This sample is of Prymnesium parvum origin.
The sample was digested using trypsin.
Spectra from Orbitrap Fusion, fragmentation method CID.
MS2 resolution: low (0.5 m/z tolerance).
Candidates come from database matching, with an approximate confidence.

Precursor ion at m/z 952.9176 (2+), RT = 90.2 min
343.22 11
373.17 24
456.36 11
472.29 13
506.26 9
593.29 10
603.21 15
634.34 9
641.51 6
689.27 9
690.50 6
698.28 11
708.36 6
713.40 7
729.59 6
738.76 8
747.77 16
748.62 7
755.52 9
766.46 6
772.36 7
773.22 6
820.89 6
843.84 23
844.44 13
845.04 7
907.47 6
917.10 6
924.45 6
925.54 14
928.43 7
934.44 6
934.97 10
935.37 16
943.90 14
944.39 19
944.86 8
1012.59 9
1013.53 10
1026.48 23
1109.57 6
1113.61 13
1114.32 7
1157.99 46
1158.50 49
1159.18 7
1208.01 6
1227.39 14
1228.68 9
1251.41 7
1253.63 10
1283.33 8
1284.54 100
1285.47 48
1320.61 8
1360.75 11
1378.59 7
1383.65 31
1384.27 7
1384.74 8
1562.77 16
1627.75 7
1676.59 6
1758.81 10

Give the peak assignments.
y4 = 506.26 | y5 = 634.34 | y7 = 925.54 | y8 = 1026.48 | y9 = 1113.61 | y11 = 1284.54 | y12 = 1383.65 | y15²⁺ = 843.84 | b15 = 1627.75 | b16 = 1758.81 | y7-H2O = 907.47 | b6-H2O = 603.21 | b12-H2O = 1253.63 | a6 = 593.29 | precursor-H2O²⁺ = 943.90 | y11+i = 1285.47

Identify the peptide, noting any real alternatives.
* MSVGFVGNSTC[Carbamidomethyl]MQEVMK - very high, 99%

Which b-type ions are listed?
b15 and b16.

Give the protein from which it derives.
Tubulin beta chain (AB1Y20_017921, A0AB34JNV9), residues 363 to 379.

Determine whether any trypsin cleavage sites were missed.
The peptide contains none.